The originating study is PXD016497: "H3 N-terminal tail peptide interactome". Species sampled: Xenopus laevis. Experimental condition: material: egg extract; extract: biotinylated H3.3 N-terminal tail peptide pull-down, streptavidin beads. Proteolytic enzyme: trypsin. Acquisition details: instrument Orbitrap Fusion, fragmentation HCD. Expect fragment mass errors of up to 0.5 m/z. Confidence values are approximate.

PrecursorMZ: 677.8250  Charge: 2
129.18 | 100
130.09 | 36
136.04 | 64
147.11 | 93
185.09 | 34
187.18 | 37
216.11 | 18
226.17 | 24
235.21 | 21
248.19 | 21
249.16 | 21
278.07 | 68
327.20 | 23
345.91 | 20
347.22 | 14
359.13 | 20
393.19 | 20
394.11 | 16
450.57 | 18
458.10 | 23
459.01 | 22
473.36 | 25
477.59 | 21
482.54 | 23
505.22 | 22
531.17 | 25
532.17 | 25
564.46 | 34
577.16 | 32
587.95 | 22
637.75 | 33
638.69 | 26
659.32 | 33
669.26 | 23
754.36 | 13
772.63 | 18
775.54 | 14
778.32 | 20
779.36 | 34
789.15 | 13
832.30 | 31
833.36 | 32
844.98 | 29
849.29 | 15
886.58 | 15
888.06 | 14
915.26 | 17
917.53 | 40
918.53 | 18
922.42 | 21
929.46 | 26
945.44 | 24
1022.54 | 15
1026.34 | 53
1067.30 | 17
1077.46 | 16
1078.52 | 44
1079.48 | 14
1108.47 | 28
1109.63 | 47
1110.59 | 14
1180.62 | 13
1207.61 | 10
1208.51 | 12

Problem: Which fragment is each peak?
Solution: {"y1-H2O": 129.18, "y1": 147.11, "b2": 226.17, "y2": 278.07, "b3": 327.20, "y3": 393.19, "y8^2+": 458.10, "b5": 577.16, "y7": 778.32, "b8-NH3": 832.30, "b8": 849.29, "y8": 915.26, "b9-NH3": 945.44, "b10": 1077.46, "b11": 1208.51}

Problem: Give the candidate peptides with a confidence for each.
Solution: (-17.03)-QNTLHSQGIDMK - 0.99

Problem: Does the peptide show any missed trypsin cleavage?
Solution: It has none.

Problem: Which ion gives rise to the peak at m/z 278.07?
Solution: You are looking at y2 at m/z 278.07, which corresponds to the last 2 residues (MK), charge 1+.

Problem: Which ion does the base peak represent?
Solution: m/z: 129.18 | Ion: y1-H2O | Description: the last residue (K), charge 1+ after loss of water